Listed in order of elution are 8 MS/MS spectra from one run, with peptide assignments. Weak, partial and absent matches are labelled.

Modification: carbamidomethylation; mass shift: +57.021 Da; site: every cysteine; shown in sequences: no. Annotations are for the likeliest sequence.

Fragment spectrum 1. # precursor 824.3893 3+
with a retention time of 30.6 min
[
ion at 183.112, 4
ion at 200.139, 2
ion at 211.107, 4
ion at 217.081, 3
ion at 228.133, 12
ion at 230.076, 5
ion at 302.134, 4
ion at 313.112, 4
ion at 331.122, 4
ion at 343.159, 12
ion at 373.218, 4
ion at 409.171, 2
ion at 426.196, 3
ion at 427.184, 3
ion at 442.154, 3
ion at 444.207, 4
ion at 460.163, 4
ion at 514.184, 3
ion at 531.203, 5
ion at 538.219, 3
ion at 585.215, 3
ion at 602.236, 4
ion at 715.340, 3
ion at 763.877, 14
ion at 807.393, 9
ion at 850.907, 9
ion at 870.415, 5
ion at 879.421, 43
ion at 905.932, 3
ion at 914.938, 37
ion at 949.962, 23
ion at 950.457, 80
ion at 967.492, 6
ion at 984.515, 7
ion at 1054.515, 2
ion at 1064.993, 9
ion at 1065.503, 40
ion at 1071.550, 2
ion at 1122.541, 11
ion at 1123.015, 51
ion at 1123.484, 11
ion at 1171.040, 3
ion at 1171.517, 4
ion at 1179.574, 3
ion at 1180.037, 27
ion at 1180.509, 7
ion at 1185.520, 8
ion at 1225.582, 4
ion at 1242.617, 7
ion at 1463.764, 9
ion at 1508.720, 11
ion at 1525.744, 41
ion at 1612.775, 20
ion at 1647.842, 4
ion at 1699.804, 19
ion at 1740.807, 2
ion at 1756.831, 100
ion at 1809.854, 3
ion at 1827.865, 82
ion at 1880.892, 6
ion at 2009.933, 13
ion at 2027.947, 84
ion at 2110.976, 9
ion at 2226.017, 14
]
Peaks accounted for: 200.139 = a2+, 211.107 = b2-NH3+, 217.081 = int. DT, 228.133 = b2+, 230.076 = int. ND, 302.134 = int. TEA, 313.112 = int. NDT-H2O, 331.122 = int. NDT, 343.159 = b3+, 373.218 = y3+, 426.196 = b4-H2O+, 427.184 = b4-NH3+, 444.207 = b4+, 460.163 = int. NDTE, 949.962 = y19++, 967.492 = y9-NH3+, 984.515 = y9+, 1054.515 = y10-NH3+, 1064.993 = y21++, 1071.550 = y10+, 1225.582 = y12-NH3+, 1242.617 = y12+, 1508.720 = y14-NH3+, 1525.744 = y14+, 1612.775 = y15+, 1699.804 = y16+, 1756.831 = y17+, 1809.854 = y18-H2O+, 1827.865 = y18+, 1880.892 = y19-H2O+, 2009.933 = y20-H2O+, 2027.947 = y20+, 2110.976 = y21-H2O+, 2226.017 = y22-H2O+
Proposed peptides:
* INDTEAAGSSPWGNSPSSSPRPTR 99%
Error: -0.5 ppm; Matched intensity: 56%; Observed mass: 2470.146 Da; Specificity: one end was not made by the enzyme

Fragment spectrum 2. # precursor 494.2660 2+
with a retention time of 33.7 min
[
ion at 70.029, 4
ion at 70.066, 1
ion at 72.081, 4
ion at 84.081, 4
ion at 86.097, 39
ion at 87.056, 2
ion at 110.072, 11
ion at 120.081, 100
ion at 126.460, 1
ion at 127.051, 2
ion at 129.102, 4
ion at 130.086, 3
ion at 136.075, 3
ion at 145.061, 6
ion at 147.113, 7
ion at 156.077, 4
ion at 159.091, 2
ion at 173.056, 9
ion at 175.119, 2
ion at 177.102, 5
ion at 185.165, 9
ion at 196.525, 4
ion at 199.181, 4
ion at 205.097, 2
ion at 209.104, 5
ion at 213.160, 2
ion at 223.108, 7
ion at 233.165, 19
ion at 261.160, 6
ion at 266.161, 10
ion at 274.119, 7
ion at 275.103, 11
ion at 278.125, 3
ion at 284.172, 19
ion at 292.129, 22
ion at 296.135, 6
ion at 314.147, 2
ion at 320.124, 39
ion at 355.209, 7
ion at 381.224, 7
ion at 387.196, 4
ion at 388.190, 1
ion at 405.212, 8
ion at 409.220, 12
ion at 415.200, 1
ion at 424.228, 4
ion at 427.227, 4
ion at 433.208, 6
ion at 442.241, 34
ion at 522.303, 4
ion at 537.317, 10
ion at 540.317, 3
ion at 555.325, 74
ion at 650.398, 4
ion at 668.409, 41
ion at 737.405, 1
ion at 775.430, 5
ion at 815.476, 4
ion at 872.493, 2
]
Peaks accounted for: 84.081 = Imm-K-NH3, 86.097 = Imm-L/I, 110.072 = Imm-H, 120.081 = Imm-F, 129.102 = y1-H2O+, 130.086 = y1-NH3+, 145.061 = a2+, 147.113 = y1+, 173.056 = b2+, 177.102 = int. GF-CO, 205.097 = int. GF, 209.104 = int. AH, 233.165 = int. FI-CO, 261.160 = int. FI, 266.161 = y2-H2O+, 278.125 = int. SAH-H2O, 284.172 = y2+, 292.129 = a3+, 296.135 = int. SAH, 320.124 = b3+, 355.209 = y3+, 405.212 = a4+, 409.220 = int. LSAH, 415.200 = b4-H2O+, 424.228 = y4-H2O+, 433.208 = b4+, 442.241 = y4+, 537.317 = y5-H2O+, 555.325 = y5+, 650.398 = y6-H2O+, 668.409 = y6+, 815.476 = y7+, 872.493 = y8+
Proposed peptides:
* N[Deamidated]GFILSAHK 99%
Error: -1.1 ppm; Matched intensity: 84%; Observed mass: 986.517 Da

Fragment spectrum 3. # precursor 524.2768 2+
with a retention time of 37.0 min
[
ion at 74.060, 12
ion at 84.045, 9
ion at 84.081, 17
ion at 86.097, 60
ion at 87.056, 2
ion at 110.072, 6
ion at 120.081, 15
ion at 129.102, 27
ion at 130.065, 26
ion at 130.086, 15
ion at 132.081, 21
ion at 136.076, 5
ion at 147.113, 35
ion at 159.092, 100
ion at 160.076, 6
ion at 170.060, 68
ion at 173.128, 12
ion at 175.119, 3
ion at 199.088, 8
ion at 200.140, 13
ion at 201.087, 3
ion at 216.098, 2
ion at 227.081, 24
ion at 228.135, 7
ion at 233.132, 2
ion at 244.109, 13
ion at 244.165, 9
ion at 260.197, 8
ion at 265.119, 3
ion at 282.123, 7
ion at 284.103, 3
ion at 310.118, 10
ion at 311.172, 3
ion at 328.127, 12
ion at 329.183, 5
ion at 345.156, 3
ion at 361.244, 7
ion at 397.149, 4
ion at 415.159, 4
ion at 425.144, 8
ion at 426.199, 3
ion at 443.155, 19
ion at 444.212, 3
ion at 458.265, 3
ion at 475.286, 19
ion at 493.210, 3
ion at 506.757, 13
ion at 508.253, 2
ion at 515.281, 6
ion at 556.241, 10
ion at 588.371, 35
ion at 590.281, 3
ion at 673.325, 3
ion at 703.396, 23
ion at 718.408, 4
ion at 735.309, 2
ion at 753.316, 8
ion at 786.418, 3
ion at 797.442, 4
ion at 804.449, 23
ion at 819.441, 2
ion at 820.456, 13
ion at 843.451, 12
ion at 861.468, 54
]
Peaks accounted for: 74.060 = Imm-T, 84.081 = Imm-K-NH3, 86.097 = Imm-L/I, 87.056 = Imm-N, 129.102 = y1-H2O+, 130.086 = y1-NH3+, 147.113 = y1+, 159.092 = Imm-W, 200.140 = int. IN-CO, 216.098 = int. NT, 228.135 = int. IN, 244.109 = b2+, 260.197 = y2+, 311.172 = int. INT-H2O, 329.183 = int. INT, 345.156 = b3+, 361.244 = y3+, 444.212 = int. TDIN, 458.265 = y4-NH3+, 475.286 = y4+, 588.371 = y5+, 703.396 = y6+, 804.449 = y7+, 843.451 = y8-H2O+, 861.468 = y8+
Proposed peptides:
* WGTDINTIK 99%
Error: -0.6 ppm; Matched intensity: 58%; Observed mass: 1046.539 Da; Specificity: one end was not made by the enzyme

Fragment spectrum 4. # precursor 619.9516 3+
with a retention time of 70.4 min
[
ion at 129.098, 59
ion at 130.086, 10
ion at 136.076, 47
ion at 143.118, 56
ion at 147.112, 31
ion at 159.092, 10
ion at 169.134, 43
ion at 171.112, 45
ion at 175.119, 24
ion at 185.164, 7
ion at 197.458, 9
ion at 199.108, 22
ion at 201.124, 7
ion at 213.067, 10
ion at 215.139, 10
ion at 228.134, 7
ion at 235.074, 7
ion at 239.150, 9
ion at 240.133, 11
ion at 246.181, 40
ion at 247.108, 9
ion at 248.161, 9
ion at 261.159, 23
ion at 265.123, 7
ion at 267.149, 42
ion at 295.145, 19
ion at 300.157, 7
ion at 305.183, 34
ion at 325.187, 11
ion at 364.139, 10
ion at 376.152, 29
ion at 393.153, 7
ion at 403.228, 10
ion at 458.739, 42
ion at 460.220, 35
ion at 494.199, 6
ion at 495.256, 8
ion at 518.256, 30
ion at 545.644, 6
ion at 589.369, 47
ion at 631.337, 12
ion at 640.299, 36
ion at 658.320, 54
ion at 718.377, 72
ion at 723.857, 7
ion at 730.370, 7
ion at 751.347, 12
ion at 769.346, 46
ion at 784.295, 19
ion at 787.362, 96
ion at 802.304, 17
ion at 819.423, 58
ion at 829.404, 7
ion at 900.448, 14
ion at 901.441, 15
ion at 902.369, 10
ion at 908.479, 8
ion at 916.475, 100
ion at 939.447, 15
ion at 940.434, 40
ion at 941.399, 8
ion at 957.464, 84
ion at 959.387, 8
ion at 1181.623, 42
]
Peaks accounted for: 130.086 = y1-NH3+, 136.076 = Imm-Y, 147.112 = y1+, 159.092 = Imm-W, 248.161 = y2+, 267.149 = a2+, 295.145 = b2+, 300.157 = int. GLE, 305.183 = y3+, 495.256 = y4+, 658.320 = y5+, 769.346 = y6-H2O+, 784.295 = b7-H2O+, 787.362 = y6+, 802.304 = b7+, 900.448 = y7+, 940.434 = y8-NH3+, 957.464 = y8+
Proposed peptides:
* FFTDM[Oxidation]SGVGLEYW[Trp->Kynurenin]GTK 90%
Error: +2.1 ppm; Matched intensity: 36%; Observed mass: 1856.833 Da

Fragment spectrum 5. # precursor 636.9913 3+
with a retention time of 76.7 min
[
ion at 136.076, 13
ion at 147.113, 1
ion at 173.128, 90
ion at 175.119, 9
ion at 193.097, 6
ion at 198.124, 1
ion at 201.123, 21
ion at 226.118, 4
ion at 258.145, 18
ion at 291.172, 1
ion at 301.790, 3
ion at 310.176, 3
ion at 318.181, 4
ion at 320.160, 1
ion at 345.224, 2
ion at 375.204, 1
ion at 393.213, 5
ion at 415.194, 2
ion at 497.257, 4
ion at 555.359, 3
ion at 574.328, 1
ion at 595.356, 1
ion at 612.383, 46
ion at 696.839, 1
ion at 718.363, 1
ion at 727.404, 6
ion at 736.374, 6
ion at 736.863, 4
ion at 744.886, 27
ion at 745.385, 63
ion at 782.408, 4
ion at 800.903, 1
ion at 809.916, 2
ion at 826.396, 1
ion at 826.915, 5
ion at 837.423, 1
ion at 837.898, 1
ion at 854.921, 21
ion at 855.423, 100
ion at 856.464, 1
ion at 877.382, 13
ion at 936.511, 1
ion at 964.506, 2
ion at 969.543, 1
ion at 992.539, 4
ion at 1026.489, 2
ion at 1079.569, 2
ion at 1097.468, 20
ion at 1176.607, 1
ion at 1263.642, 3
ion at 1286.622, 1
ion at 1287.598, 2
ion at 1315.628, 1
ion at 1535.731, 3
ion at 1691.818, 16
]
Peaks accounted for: 136.076 = Imm-Y, 173.128 = a2+, 175.119 = y1+, 198.124 = int. PQ-CO, 201.123 = b2+, 226.118 = int. PQ, 258.145 = b3+, 345.224 = y3+, 375.204 = y7++, 555.359 = y5+, 595.356 = y6-NH3+, 612.383 = y6+, 736.374 = y13-NH3++, 744.886 = y13++, 854.921 = y15++, 1263.642 = y11+, 1691.818 = y15-NH3+
Proposed peptides:
* SIGYPQLCLQDGPLGIR and a sodium ion in place of a proton (+21.982 Da), position not fixed by the fragments 90%
Observed mass: 1907.952 Da

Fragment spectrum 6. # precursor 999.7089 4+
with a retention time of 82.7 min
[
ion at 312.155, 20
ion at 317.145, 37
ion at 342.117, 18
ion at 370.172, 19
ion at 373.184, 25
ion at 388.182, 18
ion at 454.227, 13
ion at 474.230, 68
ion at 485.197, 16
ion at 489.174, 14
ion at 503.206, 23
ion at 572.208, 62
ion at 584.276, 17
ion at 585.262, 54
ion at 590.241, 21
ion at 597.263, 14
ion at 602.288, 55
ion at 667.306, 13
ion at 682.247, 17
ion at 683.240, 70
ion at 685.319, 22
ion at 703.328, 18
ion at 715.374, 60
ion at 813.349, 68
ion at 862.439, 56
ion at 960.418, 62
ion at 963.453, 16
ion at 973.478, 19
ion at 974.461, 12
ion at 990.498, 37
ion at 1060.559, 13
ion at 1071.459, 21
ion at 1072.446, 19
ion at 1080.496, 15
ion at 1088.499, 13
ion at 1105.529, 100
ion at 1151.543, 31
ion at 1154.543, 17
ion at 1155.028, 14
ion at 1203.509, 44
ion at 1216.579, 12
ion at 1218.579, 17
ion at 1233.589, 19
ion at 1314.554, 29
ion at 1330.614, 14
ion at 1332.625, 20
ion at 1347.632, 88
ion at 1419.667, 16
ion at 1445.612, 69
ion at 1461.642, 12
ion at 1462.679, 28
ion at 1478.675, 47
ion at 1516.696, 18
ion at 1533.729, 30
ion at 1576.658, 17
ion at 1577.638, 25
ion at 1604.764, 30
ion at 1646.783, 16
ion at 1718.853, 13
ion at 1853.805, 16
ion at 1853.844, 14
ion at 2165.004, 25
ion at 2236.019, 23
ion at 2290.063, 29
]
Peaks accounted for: 312.155 = int. DPV, 317.145 = b4+, 342.117 = y2+, 370.172 = b5-H2O+, 373.184 = y3-H3PO4+, 388.182 = b5+, 454.227 = int. PVDAA, 474.230 = y4-H3PO4+, 485.197 = b6-H2O+, 489.174 = int. MNQD, 503.206 = b6+, 572.208 = y4+, 590.241 = b7+, 602.288 = y5-H3PO4+, 682.247 = y5-H2O+, 683.240 = y5-NH3+, 685.319 = b8-H2O+, 703.328 = b8+, 715.374 = y6-H3PO4+, 813.349 = y6+, 862.439 = y7-H3PO4+, 960.418 = y7+, 974.461 = y17-H3PO4++, 990.498 = y8-H3PO4+, 1071.459 = b12-H2O+, 1072.446 = b12-NH3+, 1080.496 = y19-H3PO4++, 1105.529 = y9-H3PO4+, 1203.509 = y9+, 1233.589 = y10-H3PO4+, 1314.554 = y10-NH3+, 1347.632 = y11-H3PO4+, 1445.612 = y11+, 1478.675 = y12-H3PO4+, 1576.658 = y12+, 1853.844 = b19+, 2165.004 = b22+, 2236.019 = b23+, 2290.063 = b24-NH3+
Proposed peptides:
* SSAAADSIANSNINTAHLDPVDAAIMNQDQFIQTES[Phospho]R 98%
Error: +1.5 ppm; Matched intensity: 74%; Observed mass: 3994.806 Da

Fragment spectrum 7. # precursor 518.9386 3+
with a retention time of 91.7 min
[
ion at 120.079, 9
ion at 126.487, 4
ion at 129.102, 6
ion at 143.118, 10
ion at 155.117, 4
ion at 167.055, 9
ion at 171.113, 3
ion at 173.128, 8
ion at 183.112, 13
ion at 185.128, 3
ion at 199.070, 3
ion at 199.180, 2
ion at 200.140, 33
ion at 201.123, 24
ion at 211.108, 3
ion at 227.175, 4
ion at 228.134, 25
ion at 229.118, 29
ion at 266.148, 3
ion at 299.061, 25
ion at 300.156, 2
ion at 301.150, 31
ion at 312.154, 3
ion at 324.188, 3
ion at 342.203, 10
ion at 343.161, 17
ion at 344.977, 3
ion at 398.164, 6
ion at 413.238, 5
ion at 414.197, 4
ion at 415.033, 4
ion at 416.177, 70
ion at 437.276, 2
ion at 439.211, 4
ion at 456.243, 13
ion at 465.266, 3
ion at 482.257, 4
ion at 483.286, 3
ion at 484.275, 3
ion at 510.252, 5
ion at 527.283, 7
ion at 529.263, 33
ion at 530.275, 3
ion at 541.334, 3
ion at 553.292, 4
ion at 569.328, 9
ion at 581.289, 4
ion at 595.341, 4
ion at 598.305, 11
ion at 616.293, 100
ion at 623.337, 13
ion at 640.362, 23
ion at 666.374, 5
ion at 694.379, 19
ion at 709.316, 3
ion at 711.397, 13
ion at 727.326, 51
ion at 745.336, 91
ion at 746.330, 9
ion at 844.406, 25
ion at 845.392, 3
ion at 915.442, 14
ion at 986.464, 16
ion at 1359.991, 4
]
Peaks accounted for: 129.102 = y1-H2O+, 143.118 = int. AV-CO, 171.113 = int. AV, 173.128 = int. SL-CO, 183.112 = int. SL-H2O, 185.128 = int. LA, 199.180 = int. LL-CO, 200.140 = a2+, 201.123 = int. SL, 211.108 = b2-NH3+, 227.175 = int. LL, 228.134 = b2+, 229.118 = int. LD, 300.156 = int. AVE, 301.150 = y3+, 342.203 = int. LDL, 343.161 = b3+, 398.164 = y4-H2O+, 413.238 = int. DLLA, 414.197 = y8-NH3++, 416.177 = y4+, 456.243 = b4+, 529.263 = y5+, 541.334 = a5+, 569.328 = b5+, 616.293 = y6+, 623.337 = b6-NH3+, 640.362 = b6+, 694.379 = b7-NH3+, 711.397 = b7+, 727.326 = y7-H2O+, 745.336 = y7+, 844.406 = y8+, 915.442 = y9+
Proposed peptides:
* NLDLLAAVESLDN[Ammonia-loss]GK 75%
* another sequence or form 25%
Observed mass: 1553.794 Da

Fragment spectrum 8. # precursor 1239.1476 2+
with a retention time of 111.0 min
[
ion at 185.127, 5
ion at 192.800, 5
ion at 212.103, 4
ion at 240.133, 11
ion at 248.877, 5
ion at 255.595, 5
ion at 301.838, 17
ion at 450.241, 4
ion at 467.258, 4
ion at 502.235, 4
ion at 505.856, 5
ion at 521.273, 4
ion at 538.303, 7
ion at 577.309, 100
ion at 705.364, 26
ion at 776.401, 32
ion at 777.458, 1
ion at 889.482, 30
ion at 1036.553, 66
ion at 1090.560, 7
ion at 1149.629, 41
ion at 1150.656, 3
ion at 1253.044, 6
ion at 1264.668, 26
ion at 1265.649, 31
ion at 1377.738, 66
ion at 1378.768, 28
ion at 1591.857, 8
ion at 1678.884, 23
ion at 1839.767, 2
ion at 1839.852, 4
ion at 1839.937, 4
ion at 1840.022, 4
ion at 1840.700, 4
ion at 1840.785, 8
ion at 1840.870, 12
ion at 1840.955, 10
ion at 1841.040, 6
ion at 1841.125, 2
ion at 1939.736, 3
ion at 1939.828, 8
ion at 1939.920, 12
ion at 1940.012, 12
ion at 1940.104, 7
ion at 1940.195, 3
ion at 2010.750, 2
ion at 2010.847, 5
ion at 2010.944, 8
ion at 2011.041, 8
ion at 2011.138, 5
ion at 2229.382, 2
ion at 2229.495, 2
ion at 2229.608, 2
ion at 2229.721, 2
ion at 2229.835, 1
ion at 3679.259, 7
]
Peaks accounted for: 185.127 = b2+, 212.103 = int. NP, 240.133 = int. PAA, 450.241 = b5-NH3+, 467.258 = b5+, 521.273 = b6-NH3+, 538.303 = b6+, 577.309 = y5+, 705.364 = y6+, 776.401 = y7+, 889.482 = y8+, 1036.553 = y9+, 1149.629 = y10+, 1264.668 = y11+, 1377.738 = y12+, 1840.955 = y16+, 1940.012 = y17+, 2011.041 = y18+
Proposed peptides:
* IANPAAVM[Dioxidation]SNVLDIFLAQPFGTR 90%
Error: +0.9 ppm; Matched intensity: 63%; Observed mass: 2476.281 Da

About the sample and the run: Species of origin: Sordaria macrospora. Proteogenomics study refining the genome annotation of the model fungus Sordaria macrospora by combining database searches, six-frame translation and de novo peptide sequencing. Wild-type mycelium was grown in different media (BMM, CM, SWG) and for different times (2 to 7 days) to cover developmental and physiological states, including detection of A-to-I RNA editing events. Mycelium ground in liquid nitrogen, buffer extraction, ethanol precipitation, trypsin or GluC digestion; fractionated peptides on Ultimate 3000 nanoLC with Q Exactive HF, or unfractionated on Orbitrap Fusion Lumos for label-free quantification and PRM; PEAKS searches. Proteins were digested with trypsin.